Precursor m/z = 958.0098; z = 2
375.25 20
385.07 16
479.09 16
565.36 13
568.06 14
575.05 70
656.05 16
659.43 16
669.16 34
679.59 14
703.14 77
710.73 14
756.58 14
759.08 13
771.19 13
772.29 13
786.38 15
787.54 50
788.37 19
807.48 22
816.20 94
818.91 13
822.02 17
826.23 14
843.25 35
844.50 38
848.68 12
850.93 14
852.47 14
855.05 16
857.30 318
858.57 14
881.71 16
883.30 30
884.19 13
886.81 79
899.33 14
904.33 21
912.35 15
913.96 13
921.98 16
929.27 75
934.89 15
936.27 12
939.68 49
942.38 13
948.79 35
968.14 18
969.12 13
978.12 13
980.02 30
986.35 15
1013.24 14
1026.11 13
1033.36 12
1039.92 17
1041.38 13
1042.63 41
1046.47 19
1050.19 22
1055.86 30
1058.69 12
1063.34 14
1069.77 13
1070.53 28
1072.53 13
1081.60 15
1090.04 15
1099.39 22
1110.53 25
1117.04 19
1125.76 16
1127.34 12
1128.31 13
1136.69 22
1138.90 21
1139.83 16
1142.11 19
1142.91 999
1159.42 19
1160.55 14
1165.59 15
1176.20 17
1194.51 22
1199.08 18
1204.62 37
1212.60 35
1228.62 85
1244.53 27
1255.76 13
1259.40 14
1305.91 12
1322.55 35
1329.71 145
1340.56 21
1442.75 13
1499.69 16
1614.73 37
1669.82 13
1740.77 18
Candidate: AASAN(deam)GITGEILLQSLEAR - good
Formula: C81H139N23O30
Monoisotopic mass: 1914.0058 Da
Share of listed intensity explained: 26%
Backbone bonds with an ion: 11 of 18
Measured neutral mass: 1914.005 Da
Order not fixed by the main ion series: N5-I7, G9-E10, S15-L16, E17-R19
Fragment assignments: y3+ = 375.25; y5+ = 575.05; y6+ = 703.14; y7+ = 816.20; y8+ = 929.27; y9+ = 1042.63; y11+ = 1228.62; y12+ = 1329.71; y15+ = 1614.73; y16++ = 843.25; y17++ = 886.81; b12+ = 1099.39; b13+ = 1212.60; b14+ = 1340.56; b8-H2O+ = 669.16; b13-H2O+ = 1194.51; b14-H2O+ = 1322.55; parent-H2O++ = 948.79

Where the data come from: Proteolysis: trypsin. Fragmentation: CID; instrument: Orbitrap Fusion Lumos. Fragments were measured at unit resolution, so match them within 0.5 m/z.